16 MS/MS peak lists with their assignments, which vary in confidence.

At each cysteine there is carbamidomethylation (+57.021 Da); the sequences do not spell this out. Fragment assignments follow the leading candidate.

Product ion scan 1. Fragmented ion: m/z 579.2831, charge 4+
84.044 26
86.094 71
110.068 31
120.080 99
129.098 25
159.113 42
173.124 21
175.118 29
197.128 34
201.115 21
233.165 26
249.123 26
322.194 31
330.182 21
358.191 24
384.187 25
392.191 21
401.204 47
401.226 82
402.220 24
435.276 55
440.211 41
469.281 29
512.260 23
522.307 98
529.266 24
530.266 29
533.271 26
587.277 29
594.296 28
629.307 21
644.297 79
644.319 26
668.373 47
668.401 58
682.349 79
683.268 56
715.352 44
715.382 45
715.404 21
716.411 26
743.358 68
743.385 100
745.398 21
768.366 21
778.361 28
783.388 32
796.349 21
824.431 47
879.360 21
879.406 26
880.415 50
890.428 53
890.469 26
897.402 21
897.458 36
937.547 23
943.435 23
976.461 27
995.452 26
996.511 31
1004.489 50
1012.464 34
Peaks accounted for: 84.044 [immonium E-H2O], 86.094 [immonium L/I], 110.068 [immonium H], 120.080 [immonium F], 175.118 [y1], 384.187 [y3-NH3], 529.266 [y4], 683.268 [b6], 715.352 [y5], 743.358 [b13^2], 796.349 [b7], 897.402 [b8], 943.435 [y7]
Peptide: DVHEDSLTVVFENNWQPER 0.90

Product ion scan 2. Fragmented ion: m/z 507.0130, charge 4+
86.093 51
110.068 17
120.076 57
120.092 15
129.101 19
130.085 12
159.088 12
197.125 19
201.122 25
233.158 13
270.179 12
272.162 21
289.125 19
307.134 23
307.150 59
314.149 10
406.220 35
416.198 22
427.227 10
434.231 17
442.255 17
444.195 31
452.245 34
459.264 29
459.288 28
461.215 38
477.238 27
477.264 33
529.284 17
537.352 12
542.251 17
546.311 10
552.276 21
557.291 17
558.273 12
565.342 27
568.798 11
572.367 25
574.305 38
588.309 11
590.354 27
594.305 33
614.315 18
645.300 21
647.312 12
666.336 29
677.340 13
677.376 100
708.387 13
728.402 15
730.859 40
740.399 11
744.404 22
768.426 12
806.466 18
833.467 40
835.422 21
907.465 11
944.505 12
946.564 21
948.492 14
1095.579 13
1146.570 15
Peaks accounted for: 130.085 [y1-NH3], 197.125 [b2], 307.150 [y2], 406.220 [y3], 452.245 [b5], 552.276 [y9^2], 565.342 [b6], 594.305 [y5], 666.336 [y11^2], 730.859 [y12^2], 806.466 [y7]
Peptide: VPAPSIEDICHVLSTVCK 0.90

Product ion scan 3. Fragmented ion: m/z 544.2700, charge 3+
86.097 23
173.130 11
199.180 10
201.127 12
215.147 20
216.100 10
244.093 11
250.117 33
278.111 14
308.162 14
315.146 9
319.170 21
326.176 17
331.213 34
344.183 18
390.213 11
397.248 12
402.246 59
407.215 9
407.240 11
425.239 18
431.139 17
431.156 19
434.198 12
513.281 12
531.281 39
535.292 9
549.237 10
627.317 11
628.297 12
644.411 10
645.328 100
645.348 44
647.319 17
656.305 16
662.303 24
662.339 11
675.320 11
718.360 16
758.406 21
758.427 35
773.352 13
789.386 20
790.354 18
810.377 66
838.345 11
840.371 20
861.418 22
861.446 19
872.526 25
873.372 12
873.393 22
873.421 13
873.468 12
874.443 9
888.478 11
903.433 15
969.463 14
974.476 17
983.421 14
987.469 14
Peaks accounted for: 86.097 [immonium L/I], 326.176 [b3-H2O], 331.213 [y3], 344.183 [b3], 402.246 [y4], 425.239 [b4-H2O], 513.281 [y5-H2O], 531.281 [y5], 627.317 [y6-H2O], 628.297 [y6-NH3], 645.328 [y6], 758.406 [y7], 873.393 [b8], 969.463 [b9-NH3], 987.469 [y9]
Peptide: ELTVSNNDINEAGVR 0.99

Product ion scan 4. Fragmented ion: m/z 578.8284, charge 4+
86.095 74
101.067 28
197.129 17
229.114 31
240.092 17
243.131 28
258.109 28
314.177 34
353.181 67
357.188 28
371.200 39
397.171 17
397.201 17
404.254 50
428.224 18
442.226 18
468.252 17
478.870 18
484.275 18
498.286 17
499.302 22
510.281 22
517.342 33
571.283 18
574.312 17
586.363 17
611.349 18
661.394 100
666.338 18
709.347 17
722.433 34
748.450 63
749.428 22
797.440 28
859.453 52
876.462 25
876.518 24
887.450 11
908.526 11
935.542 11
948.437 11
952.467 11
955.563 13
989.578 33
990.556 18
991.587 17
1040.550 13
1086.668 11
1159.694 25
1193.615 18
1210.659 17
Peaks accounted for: 86.095 [immonium L/I], 258.109 [b2], 353.181 [b3-H2O], 371.200 [b3], 404.254 [y4], 484.275 [b4], 517.342 [y5], 574.312 [prec-H2O^4], 586.363 [y6-H2O], 661.394 [y7], 666.338 [b6-H2O], 749.428 [y15-H2O^2], 797.440 [b7], 859.453 [y9-NH3], 876.462 [y9], 989.578 [y10], 1040.550 [b9], 1159.694 [y12], 1193.615 [b11-NH3], 1210.659 [b11]
Peptide: EQLLEALQDLGLLQSGSISGLK 0.90

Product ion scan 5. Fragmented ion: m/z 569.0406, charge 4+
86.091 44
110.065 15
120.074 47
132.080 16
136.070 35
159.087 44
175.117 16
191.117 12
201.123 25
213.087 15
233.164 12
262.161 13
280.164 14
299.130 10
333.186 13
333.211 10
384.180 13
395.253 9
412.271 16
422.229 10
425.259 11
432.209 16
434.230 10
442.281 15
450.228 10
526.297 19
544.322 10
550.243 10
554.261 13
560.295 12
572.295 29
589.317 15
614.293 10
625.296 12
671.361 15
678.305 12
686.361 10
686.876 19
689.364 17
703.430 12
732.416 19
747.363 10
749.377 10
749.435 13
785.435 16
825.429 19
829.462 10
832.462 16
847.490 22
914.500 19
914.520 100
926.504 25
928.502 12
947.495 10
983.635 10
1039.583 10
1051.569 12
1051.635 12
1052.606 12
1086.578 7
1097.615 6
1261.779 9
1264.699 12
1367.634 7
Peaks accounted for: 175.117 [y1], 425.259 [y4-NH3], 442.281 [y4], 526.297 [y9^2], 914.500 [y8], 1051.569 [y9]
Peptide: AYGDFAWSNPLHPDIFPGLR 0.60 or something unlisted 0.40

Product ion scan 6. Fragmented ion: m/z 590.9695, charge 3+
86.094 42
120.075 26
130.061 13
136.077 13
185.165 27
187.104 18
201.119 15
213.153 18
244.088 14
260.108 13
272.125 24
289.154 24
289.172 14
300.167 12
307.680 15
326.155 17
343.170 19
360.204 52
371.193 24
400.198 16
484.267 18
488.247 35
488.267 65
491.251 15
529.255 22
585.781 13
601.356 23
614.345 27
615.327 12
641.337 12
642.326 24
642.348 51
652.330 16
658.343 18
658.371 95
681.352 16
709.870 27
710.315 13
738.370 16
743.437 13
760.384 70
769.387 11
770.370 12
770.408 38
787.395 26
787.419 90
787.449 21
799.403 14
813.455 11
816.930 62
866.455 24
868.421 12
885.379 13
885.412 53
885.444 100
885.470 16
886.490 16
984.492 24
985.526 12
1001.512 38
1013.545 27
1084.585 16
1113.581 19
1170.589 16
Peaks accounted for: 86.094 [immonium L/I], 343.170 [b3], 360.204 [y4], 529.255 [b4], 585.781 [b10^2], 614.345 [a5], 641.337 [y7-NH3], 642.326 [b5], 658.371 [y7], 769.387 [y8-H2O], 770.370 [b14^2], 770.408 [b6], 787.395 [y8], 885.412 [b7], 886.490 [y9], 984.492 [b8], 1001.512 [y10]
Peptide: ARDWLQDVEGLQAGGR 0.99

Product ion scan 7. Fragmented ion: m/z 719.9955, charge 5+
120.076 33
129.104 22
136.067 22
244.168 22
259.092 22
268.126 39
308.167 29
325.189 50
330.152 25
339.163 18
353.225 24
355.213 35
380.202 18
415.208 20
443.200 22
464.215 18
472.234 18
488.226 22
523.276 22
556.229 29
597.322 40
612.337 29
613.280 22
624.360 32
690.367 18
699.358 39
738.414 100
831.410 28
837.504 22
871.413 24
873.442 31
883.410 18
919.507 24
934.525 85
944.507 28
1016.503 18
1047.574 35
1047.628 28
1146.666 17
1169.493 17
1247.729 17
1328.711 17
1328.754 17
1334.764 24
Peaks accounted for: 129.104 [y1-H2O], 244.168 [y2], 308.167 [b3-NH3], 325.189 [b3], 624.360 [b5], 738.414 [b6], 1047.574 [b18^2], 1146.666 [y10], 1247.729 [y11], 1334.764 [b12]
Peptide: NPILWNVADVVIKFPEEEAPSTVLSQNLFTPK 0.60 or something unlisted 0.40

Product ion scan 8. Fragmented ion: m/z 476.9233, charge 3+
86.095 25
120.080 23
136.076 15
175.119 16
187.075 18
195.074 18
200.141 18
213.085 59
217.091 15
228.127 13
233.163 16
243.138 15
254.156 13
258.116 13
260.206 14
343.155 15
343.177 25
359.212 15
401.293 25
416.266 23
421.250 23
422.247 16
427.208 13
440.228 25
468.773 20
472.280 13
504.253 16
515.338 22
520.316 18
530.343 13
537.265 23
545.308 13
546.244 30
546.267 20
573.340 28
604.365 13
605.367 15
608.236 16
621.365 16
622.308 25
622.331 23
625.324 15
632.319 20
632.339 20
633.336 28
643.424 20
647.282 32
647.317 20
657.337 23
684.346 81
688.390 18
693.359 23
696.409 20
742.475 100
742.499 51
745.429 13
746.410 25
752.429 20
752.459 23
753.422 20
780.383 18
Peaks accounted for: 86.095 [immonium L/I], 120.080 [immonium F], 175.119 [y1], 343.177 [b3], 416.266 [y4], 440.228 [b4], 545.308 [y5], 632.339 [y6], 684.346 [b6], 745.429 [y7]
Peptide: REGPPFISEAAVR 0.99

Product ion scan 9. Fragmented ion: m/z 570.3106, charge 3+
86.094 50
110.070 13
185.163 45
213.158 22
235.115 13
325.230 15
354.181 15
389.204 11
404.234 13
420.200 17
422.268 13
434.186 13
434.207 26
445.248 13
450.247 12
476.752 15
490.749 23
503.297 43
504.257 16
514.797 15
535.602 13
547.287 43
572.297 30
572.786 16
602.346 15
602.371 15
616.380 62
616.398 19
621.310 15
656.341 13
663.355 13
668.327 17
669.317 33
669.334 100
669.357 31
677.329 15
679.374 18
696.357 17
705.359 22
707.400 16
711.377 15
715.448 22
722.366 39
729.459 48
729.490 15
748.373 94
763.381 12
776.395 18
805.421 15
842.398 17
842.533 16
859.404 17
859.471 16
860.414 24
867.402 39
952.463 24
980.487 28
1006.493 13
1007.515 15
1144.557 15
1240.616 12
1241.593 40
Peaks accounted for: 86.094 [immonium L/I], 110.070 [immonium H], 354.181 [b6^2], 404.234 [y3], 434.207 [b7^2], 490.749 [b8^2], 503.297 [y4], 547.287 [b9^2], 616.380 [y5], 729.459 [y6], 842.533 [y7], 867.402 [b7], 980.487 [b8]
Peptide: RHGVQECILLVTQR 0.90

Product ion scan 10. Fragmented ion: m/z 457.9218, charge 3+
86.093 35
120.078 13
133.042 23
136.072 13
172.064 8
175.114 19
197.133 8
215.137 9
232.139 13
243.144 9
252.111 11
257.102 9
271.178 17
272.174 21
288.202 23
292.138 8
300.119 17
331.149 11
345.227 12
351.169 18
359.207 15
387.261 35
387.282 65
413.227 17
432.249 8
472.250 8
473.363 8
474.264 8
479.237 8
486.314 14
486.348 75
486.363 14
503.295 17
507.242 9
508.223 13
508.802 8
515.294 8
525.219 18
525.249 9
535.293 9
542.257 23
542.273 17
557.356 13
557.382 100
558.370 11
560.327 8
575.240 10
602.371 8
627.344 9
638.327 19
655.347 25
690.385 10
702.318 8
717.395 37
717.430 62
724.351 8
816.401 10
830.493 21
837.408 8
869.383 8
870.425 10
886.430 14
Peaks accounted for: 133.042 [immonium C(cam)], 271.178 [y2-NH3], 288.202 [y2], 359.207 [y6^2], 486.348 [y4], 542.257 [b5], 557.382 [y5], 627.344 [a6], 638.327 [b6-NH3], 655.347 [b6], 717.395 [y6], 830.493 [y7], 869.383 [b8-NH3]
Peptide: GNQLEICAVVLR 0.90

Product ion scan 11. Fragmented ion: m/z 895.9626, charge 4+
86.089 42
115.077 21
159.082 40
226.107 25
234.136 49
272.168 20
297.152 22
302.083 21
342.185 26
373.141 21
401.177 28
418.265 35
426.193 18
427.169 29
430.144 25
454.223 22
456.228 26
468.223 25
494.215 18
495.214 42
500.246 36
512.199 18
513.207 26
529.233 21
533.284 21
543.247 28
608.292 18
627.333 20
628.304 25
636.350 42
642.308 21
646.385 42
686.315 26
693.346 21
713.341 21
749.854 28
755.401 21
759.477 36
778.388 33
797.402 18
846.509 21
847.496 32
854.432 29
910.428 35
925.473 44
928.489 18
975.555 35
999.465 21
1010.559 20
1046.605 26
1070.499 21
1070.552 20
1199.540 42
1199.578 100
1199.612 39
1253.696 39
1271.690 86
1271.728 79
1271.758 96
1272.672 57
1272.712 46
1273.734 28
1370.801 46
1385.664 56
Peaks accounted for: 418.265 [y4], 533.284 [y5], 627.333 [y12-H2O^2], 636.350 [y12^2], 646.385 [y6], 686.315 [b7], 846.509 [y8], 910.428 [b9-H2O], 975.555 [y9], 999.465 [b10], 1070.499 [b11], 1199.540 [b12], 1253.696 [y12-H2O], 1271.690 [y12]
Peptide: LGGDNTQLEAAEWLGLLGDEQVPQAESILDALSK 0.90

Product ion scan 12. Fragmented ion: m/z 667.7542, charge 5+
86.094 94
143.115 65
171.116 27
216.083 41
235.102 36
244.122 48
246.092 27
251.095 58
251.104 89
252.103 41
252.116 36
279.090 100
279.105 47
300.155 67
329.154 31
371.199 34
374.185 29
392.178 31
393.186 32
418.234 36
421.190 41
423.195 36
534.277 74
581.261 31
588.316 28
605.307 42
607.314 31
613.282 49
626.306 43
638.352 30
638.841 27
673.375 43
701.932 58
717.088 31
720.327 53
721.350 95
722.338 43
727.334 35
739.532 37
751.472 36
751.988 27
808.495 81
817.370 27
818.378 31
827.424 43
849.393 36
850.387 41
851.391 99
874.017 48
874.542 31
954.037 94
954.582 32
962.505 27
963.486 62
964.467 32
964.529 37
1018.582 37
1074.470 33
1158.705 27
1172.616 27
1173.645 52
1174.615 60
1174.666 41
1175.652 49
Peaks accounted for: 86.094 [immonium L/I], 171.116 [b2], 300.155 [b3], 371.199 [b4], 701.932 [y13^2], 751.472 [y14^2], 808.495 [y15^2], 817.370 [b8], 874.017 [y16^2], 954.037 [y17^2], 1074.470 [b11]
Peptide: GIEACTNAADALLQCMNVALRPGHDLLLAVK 0.90

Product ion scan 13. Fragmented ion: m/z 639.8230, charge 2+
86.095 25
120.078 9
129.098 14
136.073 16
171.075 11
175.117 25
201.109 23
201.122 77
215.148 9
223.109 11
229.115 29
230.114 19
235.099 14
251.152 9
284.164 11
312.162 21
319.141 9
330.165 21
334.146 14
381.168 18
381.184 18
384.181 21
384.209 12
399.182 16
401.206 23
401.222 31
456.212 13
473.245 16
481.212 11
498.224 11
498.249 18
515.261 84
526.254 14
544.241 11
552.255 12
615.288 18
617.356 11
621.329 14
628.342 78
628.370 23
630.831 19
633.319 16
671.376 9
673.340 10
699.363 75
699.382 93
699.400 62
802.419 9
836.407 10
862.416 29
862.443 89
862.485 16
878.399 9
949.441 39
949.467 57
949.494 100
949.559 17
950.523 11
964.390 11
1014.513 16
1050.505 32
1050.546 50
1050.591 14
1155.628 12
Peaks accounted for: 86.095 [immonium L/I], 136.073 [immonium Y], 175.117 [y1], 201.122 [a2], 229.115 [b2], 330.165 [b3], 384.181 [y3-NH3], 399.182 [b4-H2O], 401.222 [y3], 498.224 [y4-NH3], 515.261 [y4], 628.342 [y5], 699.382 [y6], 862.443 [y7], 949.467 [y8], 1050.505 [y9]
Peptide: DLTSYAINPER 0.99

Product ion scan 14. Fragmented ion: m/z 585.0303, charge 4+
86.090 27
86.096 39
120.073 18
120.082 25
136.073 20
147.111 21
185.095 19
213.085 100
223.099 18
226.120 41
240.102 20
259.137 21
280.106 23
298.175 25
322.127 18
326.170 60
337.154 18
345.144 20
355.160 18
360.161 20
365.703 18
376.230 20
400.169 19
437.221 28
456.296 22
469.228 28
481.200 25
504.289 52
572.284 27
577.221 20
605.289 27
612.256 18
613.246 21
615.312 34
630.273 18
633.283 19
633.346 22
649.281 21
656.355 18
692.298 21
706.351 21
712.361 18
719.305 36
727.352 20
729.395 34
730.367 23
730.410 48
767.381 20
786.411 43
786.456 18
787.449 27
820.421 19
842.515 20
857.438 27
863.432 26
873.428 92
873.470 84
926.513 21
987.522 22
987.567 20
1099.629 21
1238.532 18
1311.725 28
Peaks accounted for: 86.096 [immonium L/I], 120.082 [immonium F], 147.111 [y1], 326.170 [int(PDI)], 437.221 [y8^2], 577.221 [b5], 615.312 [y5-NH3], 656.355 [y12^2], 712.361 [y6-NH3], 719.305 [b7], 729.395 [y6], 786.411 [y7], 873.428 [y8], 1099.629 [y10]
Peptide: MTSQEAACFPDIISGPQQTQK 0.90

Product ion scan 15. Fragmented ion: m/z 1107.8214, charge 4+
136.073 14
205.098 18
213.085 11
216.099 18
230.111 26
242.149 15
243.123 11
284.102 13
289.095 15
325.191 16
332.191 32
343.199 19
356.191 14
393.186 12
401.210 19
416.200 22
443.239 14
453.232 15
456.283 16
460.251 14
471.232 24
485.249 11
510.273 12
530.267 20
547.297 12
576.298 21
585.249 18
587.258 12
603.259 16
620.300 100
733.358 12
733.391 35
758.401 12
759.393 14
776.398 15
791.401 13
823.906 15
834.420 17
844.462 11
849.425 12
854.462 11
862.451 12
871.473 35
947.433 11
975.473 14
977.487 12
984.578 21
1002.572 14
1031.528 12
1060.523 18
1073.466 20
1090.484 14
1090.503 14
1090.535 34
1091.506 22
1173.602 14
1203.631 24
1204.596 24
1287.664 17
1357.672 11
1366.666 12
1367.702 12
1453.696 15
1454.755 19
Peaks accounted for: 136.073 [immonium Y], 205.098 [b2], 325.191 [int(PGGI)], 332.191 [y3], 343.199 [int(TQL)], 416.200 [b4-H2O], 456.283 [int(LQTL)], 460.251 [y4], 510.273 [int(PGGINA)], 530.267 [b5-NH3], 547.297 [b5], 603.259 [y5-NH3], 733.358 [y6], 758.401 [b7-H2O], 776.398 [b7], 834.420 [y14^2], 871.473 [b8-H2O], 975.473 [y8], 1002.572 [b9], 1031.528 [b19^2], 1073.466 [y9-NH3], 1090.503 [y9], 1366.666 [y11], 1453.696 [y12]
Peptide: GFTQLQTLILPQHVNCPGGINAWNTITSYIDNQICQGQK 0.90

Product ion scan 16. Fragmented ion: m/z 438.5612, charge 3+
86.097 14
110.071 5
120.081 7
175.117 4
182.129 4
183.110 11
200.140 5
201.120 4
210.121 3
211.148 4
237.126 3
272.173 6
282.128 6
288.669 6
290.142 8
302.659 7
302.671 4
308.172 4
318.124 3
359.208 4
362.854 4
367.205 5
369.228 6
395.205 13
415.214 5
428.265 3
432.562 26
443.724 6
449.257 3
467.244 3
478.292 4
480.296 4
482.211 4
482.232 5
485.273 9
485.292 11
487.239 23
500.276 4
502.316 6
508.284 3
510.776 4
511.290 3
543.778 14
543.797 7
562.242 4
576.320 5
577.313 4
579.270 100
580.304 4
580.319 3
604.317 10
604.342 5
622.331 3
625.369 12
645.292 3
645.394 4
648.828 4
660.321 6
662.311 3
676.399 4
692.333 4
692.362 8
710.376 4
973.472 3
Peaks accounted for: 86.097 [immonium L/I], 110.071 [immonium H], 120.081 [immonium F], 175.117 [y1], 200.140 [a2], 210.121 [b2-H2O], 290.142 [y4^2], 302.659 [b6-H2O^2], 308.172 [int(GHL)], 318.124 [y2-NH3], 359.208 [b7-H2O^2], 362.854 [y9^3], 395.205 [int(LSGH)], 415.214 [y6^2], 432.562 [prec-H2O^3], 443.724 [y7^2], 482.211 [y3], 485.273 [b5], 487.239 [y8^2], 543.778 [y9^2], 562.242 [y4-NH3], 579.270 [y4], 604.317 [b6-H2O], 622.331 [b6], 692.362 [y5], 973.472 [y8]
Peptide: QVLSGHLPFCR 0.99

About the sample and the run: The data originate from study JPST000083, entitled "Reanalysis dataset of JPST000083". This one is from Homo sapiens. Deep proteome profiling of a human induced pluripotent stem cell line by single-shot LC-MS/MS on a two-meter monolithic silica C18 capillary column without prefractionation. there are no experimental groups. Protease for the digest: trypsin. For these measurements the instrument was TripleTOF 5600.